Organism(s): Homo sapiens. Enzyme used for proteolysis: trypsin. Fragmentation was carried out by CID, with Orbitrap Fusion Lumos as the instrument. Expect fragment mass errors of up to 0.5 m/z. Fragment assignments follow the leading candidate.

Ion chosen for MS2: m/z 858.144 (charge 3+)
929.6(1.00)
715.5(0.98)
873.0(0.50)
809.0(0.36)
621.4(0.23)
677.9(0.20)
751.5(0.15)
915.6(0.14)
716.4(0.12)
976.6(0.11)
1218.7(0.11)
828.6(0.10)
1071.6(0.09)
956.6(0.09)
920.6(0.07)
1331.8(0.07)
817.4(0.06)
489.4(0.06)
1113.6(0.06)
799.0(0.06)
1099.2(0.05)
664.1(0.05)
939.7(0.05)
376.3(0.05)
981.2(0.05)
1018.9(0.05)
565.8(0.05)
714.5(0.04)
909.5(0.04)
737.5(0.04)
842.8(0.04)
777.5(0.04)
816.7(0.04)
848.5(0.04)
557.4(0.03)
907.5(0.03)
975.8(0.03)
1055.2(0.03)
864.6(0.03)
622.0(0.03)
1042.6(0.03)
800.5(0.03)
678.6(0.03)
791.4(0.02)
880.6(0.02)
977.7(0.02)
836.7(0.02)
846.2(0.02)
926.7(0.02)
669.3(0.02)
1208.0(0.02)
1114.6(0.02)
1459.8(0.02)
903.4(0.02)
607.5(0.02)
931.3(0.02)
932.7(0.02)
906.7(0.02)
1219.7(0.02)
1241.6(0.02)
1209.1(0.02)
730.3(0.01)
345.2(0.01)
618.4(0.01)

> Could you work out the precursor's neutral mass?
Subtract 1.00728 from the m/z and multiply the result by 3: 2571.410 Da.

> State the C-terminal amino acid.
Lysine, i.e. K.

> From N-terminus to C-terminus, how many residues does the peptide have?
18 residues.

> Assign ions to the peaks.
{"376.3": "y1 +K(+229.16)", "489.4": "y2 +L", "618.4": "y3 +E", "715.5": "y4 +P", "828.6": "y5 +I", "956.6": "y6 +Q", "1071.6": "y7 +D", "1218.7": "y8 +F", "1331.8": "y9 +L", "1459.8": "y10 +Q", "799.0": "y11(2+) +H", "345.2": "b1 +(+229.16)-D", "777.5": "b5", "848.5": "b6 +A", "976.6": "b7 +Q", "1113.6": "b8 +H", "557.4": "b8(2+)", "1241.6": "b9 +Q", "621.4": "b9(2+)", "677.9": "b10(2+) +L", "751.5": "b11(2+) +F", "809.0": "b12(2+) +D", "873.0": "b13(2+) +Q", "929.6": "b14(2+) +I", "1042.6": "b16(2+) +PE", "1099.2": "b17(2+) +L", "939.7": "y6-NH3", "920.6": "b14-H2O(2+)", "716.4": "y4 iso1", "977.7": "b7 iso1", "1114.6": "b8 iso1", "1219.7": "y8 iso1"}

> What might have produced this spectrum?
(+229.16)-DVGYLAQHQLFDQIPELK(+229.16)
Estimated probability: 99%

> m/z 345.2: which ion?
m/z 345.2 = b1; the first residue (D), charge 1+.